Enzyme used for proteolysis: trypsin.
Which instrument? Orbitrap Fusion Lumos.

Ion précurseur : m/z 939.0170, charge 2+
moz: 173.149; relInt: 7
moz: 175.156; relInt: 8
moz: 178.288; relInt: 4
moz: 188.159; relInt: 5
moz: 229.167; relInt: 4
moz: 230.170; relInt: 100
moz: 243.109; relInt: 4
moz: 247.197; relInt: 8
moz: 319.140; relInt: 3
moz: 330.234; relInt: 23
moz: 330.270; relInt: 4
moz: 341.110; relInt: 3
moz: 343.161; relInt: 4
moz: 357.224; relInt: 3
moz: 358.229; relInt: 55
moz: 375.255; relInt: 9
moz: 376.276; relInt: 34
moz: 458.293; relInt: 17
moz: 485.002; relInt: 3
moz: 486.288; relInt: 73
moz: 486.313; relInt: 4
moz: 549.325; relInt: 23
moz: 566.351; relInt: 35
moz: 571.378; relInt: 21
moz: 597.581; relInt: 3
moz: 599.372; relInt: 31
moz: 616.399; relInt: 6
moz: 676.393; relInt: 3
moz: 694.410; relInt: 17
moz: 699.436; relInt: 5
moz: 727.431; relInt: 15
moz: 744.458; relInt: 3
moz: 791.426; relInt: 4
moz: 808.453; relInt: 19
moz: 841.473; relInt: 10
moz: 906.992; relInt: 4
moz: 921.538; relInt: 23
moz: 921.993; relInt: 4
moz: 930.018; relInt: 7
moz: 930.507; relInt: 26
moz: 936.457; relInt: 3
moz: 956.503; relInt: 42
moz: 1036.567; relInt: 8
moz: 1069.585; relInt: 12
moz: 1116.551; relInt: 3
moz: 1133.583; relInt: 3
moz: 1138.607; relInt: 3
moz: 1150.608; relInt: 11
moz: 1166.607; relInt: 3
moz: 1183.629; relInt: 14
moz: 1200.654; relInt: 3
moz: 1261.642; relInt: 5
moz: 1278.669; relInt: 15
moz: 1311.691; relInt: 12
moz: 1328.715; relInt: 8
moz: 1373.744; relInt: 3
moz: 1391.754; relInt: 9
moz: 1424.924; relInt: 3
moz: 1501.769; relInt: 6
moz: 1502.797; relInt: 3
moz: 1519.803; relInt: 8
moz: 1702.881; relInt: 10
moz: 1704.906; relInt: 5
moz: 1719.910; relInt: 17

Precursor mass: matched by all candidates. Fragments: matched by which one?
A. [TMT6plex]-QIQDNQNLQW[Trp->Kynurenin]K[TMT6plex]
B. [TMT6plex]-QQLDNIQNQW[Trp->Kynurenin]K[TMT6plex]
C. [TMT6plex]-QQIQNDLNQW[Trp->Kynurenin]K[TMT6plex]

C fits best. Match counts for b and y ions: 12 for A, 14 for B and 20 for C.

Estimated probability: 90%
Identified fragments: y1 at 376.276, y2 at 566.351, y3 at 694.410, y4 at 808.453, y5 at 921.538, y6 at 1036.567, y7 at 1150.608, y8 at 1278.669, y9 at 1391.754, y10 at 1519.803, b1 at 358.229, b2 at 486.288, b3 at 599.372, b4 at 727.431, b5 at 841.473, b6 at 956.503, b7 at 1069.585, b8 at 1183.629, b9 at 1311.691, b10 at 1501.769, y2-NH3 at 549.325, y4-NH3 at 791.426, y7-NH3 at 1133.583, y8-NH3 at 1261.642, y9-H2O at 1373.744, b8-NH3 at 1166.607, a1 at 330.234, a2 at 458.293, a3 at 571.378, a4 at 699.436, precursor-H2O^2 at 930.018, precursor-NH3^2 at 930.507, internal QN at 243.109, internal QW[Trp->Kynurenin] at 319.140, internal NDL at 343.161, whole tag at 230.170